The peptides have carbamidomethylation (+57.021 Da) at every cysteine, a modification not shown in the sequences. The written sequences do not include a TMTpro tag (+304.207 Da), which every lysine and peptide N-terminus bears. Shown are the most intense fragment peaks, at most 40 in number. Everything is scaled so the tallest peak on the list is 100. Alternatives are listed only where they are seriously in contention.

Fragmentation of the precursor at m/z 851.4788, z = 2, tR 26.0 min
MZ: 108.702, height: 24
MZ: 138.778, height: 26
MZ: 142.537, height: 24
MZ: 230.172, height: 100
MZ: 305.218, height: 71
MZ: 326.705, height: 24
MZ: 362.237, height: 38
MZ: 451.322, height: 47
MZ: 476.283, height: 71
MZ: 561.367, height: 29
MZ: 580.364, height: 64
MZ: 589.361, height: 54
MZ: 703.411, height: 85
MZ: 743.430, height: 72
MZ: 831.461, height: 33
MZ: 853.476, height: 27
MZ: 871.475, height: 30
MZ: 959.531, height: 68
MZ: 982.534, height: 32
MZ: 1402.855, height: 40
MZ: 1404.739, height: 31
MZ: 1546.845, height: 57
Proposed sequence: GNLNQQYEK (99%)
Mods: only the fixed ones
Formula: C62[13C]14H122N16[15N]4O23
Share of listed intensity explained: 69%
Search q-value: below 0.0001
Species: Mus musculus
Peak identities: b4 = 703.411; y3 = 743.430; cleaved tag = 305.218; b2 = 476.283; b6 = 959.531; y2 = 580.364; b3 = 589.361; y1 = 451.322; b1 = 362.237; b5 = 831.461; y5-NH3 = 982.534; y4 = 871.475; a3 = 561.367; y4-H2O = 853.476

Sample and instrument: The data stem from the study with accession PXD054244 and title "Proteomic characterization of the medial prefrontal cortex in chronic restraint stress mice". Organism(s): Mus musculus. Sample conditions: material: medial prefrontal cortex. Protein cleavage by trypsin. Instrument of acquisition: Orbitrap Fusion Lumos.